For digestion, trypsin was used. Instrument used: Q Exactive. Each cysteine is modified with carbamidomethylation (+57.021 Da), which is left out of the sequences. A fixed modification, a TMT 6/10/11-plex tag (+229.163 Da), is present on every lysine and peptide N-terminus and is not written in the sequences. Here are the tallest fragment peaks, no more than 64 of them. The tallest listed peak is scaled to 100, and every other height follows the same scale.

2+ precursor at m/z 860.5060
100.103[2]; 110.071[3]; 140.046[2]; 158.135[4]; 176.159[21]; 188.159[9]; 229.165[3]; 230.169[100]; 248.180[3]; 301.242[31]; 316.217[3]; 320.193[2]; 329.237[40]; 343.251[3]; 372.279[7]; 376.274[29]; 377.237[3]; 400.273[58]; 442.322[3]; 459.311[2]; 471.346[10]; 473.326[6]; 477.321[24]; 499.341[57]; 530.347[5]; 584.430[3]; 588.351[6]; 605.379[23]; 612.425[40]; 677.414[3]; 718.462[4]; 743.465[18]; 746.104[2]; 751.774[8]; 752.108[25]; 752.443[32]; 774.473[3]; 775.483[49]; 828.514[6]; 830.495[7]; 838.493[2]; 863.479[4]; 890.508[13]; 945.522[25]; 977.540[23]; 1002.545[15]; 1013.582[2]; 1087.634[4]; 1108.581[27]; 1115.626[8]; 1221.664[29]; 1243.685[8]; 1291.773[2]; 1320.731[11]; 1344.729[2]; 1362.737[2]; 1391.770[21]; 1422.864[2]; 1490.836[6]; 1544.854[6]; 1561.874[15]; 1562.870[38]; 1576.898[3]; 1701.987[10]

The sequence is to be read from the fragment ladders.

For the precursor at m/z 860.5060 in charge state 2+, the neutral mass is 1718.997 Da.

y ions read from the C-terminal end; the starting point is water plus a proton (19.018):
y1 376.274: +357.256 = K(+229.16)
y2 477.321: +101.047 = T
y3 605.379: +128.058 = Q
y4 718.462: +113.083 = L/I
y5 775.483: +57.021 = G
y6 890.508: +115.025 = D
y7 977.540: +87.032 = S
y8 1108.581: +131.041 = M
y9 1221.664: +113.083 = L/I
y10 1320.731: +99.067 = V
y11 1391.770: +71.039 = A
From the last y ion up to MH+: 328.23 = V with the terminal +229.16

b series, read from the N-terminus, beginning at a proton (1.007):
b1 329.237: +328.230 = V with the terminal +229.16
b2 400.273: +71.036 = A
b3 499.341: +99.068 = V
b4 612.425: +113.084 = L/I
b5 743.465: +131.040 = M
b6 830.495: +87.030 = S
b7 945.522: +115.027 = D
b8 1002.545: +57.023 = G
b9 1115.626: +113.081 = L/I
b10 1243.685: +128.059 = Q
b11 1344.729: +101.044 = T
Delta mass, final b ion to full peptide (MH+ minus water): 357.27 = K(+229.16)

Calculated mass 1719.001 Da; matched peptide VAVLMSDGIQTK. The mass differences alone cannot distinguish L from I.

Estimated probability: 99%
Fragment assignments:
230.17: tag ion
301.24: a1
329.24: b1
372.28: a2
376.27: y1
400.27: b2
459.31: y2-H2O
471.35: a3
477.32: y2
499.34: b3
584.43: a4
588.35: y3-NH3
605.38: y3
612.43: b4
718.46: y4
743.47: b5
775.48: y5
830.50: b6
890.51: y6
945.52: b7
977.54: y7
1002.55: b8
1087.63: a9
1108.58: y8
1115.63: b9
1221.66: y9
1243.69: b10
1320.73: y10
1344.73: b11
1391.77: y11